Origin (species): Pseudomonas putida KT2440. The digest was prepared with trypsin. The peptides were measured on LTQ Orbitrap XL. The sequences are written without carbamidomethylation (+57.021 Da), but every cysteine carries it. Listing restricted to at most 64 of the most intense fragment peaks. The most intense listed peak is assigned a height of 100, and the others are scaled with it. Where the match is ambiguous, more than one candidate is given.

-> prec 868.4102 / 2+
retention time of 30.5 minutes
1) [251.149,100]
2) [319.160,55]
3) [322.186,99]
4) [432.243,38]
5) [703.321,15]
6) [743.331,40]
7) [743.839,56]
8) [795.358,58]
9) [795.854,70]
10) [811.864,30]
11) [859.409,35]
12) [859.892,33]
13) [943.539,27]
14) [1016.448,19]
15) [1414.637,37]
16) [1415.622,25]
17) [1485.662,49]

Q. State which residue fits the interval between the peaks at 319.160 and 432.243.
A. The distance between the peaks is 113.083, which fits the residue mass of leucine or isoleucine (L/I), 113.084.

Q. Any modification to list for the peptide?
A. Negative.

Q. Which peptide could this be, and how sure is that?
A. LHAHDEANQCKIGDK [99%]

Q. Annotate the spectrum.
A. 251.149: b2; 319.160: y3; 322.186: b3; 432.243: y4; 703.321: b6; 743.331: y13^2; 743.839: y13^2 13C; 795.358: b14^2; 795.854: b14^2 13C; 811.864: y14^2; 859.409: parent-18^2; 859.892: parent-17^2; 1016.448: b9; 1414.637: y12; 1485.662: y13

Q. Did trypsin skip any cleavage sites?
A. 1, after K11.